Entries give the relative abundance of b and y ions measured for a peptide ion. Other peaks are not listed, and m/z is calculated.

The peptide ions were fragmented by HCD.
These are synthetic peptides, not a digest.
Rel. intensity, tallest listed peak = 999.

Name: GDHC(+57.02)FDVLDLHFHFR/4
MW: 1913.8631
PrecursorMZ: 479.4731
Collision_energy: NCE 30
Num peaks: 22
175.119 95 y(1)
310.115 40 b(3)
322.187 72 y(2)
362.194 63 y(8)^3+
366.624 145 b(6)^2+
372.190 291 y(5)^2+
395.217 15 y(9)^3+
416.158 44 b(7)^2+
428.732 306 y(6)^2+
459.246 170 y(3)
470.145 76 b(4)
486.246 766 y(7)^2+
542.788 999 y(8)^2+
592.322 224 y(9)^2+
606.315 348 y(4)
617.214 57 b(5)
649.836 88 y(10)^2+
732.241 436 b(6)
743.374 114 y(5)
831.309 160 b(7)
856.458 26 y(6)
971.485 28 y(7)

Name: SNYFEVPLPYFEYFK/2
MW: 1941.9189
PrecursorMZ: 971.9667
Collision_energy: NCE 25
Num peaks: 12
202.082 90 b(2)
294.181 13 y(2)
365.146 173 b(3)
457.245 20 y(3)
512.214 59 b(4)
641.257 137 b(5)
740.325 161 b(6)
993.472 141 y(7)
1203.609 999 y(9)
1302.677 136 y(10)
1431.719 72 y(11)
1578.788 55 y(12)

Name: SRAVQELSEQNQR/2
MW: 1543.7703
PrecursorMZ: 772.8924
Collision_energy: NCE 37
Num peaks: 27
175.119 751 y(1)
244.140 380 b(2)
303.178 188 y(2)
315.178 140 b(3)
414.246 249 b(4)
417.220 192 y(3)
436.235 21 b(8)^2+
500.757 30 b(9)^2+
542.305 320 b(5)
545.279 735 y(4)
621.807 31 b(11)^2+
671.347 778 b(6)
674.322 294 y(5)
685.837 35 b(12)^2+
729.376 149 y(12)^2+
761.354 744 y(6)
784.431 566 b(7)
871.463 329 b(8)
874.438 999 y(7)
1000.506 859 b(9)
1003.480 774 y(8)
1128.564 330 b(10)
1131.539 886 y(9)
1230.607 366 y(10)
1242.607 280 b(11)
1301.644 726 y(11)
1370.666 164 b(12)

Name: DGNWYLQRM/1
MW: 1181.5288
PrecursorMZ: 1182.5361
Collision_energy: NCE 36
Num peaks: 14
150.058 22 y(1)
173.056 23 b(2)
287.099 360 b(3)
306.159 91 y(2)
434.218 71 y(3)
473.178 289 b(4)
547.302 66 y(4)
636.241 166 b(5)
710.365 67 y(5)
749.325 77 b(6)
877.384 15 b(7)
896.445 55 y(6)
1033.485 99 b(8)
1067.509 999 y(8)

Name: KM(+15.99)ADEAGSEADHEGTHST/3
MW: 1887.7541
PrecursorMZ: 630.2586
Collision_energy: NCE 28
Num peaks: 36
120.066 78 y(1)
207.098 712 y(2)
276.138 229 b(2)
344.156 261 y(3)
384.667 554 y(7)^2+
403.671 36 b(8)^2+
442.181 128 y(8)^2+
462.202 186 b(4)
468.192 91 b(9)^2+
477.699 324 y(9)^2+
502.226 292 y(5)
542.221 69 y(10)^2+
585.737 87 y(11)^2+
591.244 625 b(5)
614.247 425 y(12)^2+
629.754 339 b(12)^2+
631.268 364 y(6)
649.766 298 y(13)^2+
662.281 192 b(6)
694.275 416 b(13)^2+
714.287 314 y(14)^2+
719.303 179 b(7)
722.786 120 b(14)^2+
768.327 287 y(7)
771.801 321 y(15)^2+
773.310 779 b(15)^2+
806.335 144 b(8)
807.319 999 y(16)^2+
841.839 712 b(16)^2+
880.837 953 y(17)^2+
883.354 210 y(8)
935.378 180 b(9)
954.391 222 y(9)
1121.442 192 b(11)
1227.487 66 y(12)
1298.524 52 y(13)

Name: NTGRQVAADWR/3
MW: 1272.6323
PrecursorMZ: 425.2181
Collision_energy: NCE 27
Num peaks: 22
175.119 61 y(1)
216.098 62 b(2)
238.616 7 y(3)^2+
274.135 19 y(4)^2+
279.143 27 b(5)^2+
309.653 20 y(5)^2+
328.677 18 b(6)^2+
361.198 999 y(2)
364.196 7 b(7)^2+
423.217 9 y(7)^2+
429.220 17 b(4)
476.225 189 y(3)
501.267 18 y(8)^2+
529.778 482 y(9)^2+
547.262 432 y(4)
557.279 73 b(5)
580.302 262 y(10)^2+
618.299 356 y(5)
656.347 40 b(6)
717.368 52 y(6)
727.385 21 b(7)
845.426 12 y(7)

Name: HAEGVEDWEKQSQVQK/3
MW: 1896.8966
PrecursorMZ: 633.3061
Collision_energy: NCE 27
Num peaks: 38
147.113 420 y(1)
198.087 17 b(4)^2+
209.103 999 b(2)
275.171 356 y(2)
338.146 165 b(3)
359.198 19 y(6)^2+
374.240 153 y(3)
395.167 43 b(4)
423.246 287 y(7)^2+
462.696 24 b(8)^2+
487.767 82 y(8)^2+
494.236 301 b(5)
502.298 68 y(4)
580.807 706 y(9)^2+
589.330 361 y(5)
591.265 28 b(10)^2+
623.278 322 b(6)
638.320 230 y(10)^2+
655.294 186 b(11)^2+
698.810 127 b(12)^2+
702.841 99 y(11)^2+
717.389 473 y(6)
738.305 821 b(7)
752.376 48 y(12)^2+
762.839 295 b(13)^2+
780.886 287 y(13)^2+
812.374 251 b(14)^2+
845.408 798 y(14)^2+
845.484 307 y(7)
876.403 146 b(15)^2+
880.926 874 y(15)^2+
924.385 322 b(8)
974.527 153 y(8)
1053.427 497 b(9)
1160.606 54 y(9)
1181.522 67 b(10)
1275.633 23 y(10)
1404.675 20 y(11)

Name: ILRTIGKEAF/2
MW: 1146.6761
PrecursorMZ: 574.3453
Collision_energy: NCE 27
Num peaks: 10
166.086 610 y(1)
227.175 80 b(2)
237.123 178 y(2)
391.766 92 b(7)^2+
456.287 441 b(8)^2+
491.806 999 b(9)^2+
597.408 93 b(5)
654.430 86 b(6)
782.525 297 b(7)
911.567 226 b(8)